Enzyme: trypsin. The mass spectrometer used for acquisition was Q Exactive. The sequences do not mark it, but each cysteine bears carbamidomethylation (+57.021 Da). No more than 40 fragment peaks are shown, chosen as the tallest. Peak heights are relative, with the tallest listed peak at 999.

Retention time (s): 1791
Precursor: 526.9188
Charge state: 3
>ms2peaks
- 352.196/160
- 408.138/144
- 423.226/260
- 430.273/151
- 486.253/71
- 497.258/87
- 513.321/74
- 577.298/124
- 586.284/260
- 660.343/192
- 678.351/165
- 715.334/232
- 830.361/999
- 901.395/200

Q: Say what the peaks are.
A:
- 423.226: y3 +FEK
- 586.284: y4 +Y
- 715.334: y5 +E
- 830.361: y6 +D
- 901.395: y7 +A
- 430.273: b4
- 577.298: b5 +M(ox)
- 678.351: b6 +T
- 660.343: b6-H2O
- 408.138: internal-DEY

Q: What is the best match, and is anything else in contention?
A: KLSTM(ox)TADEYFEK
Match probability: 0.99
Other candidates: none close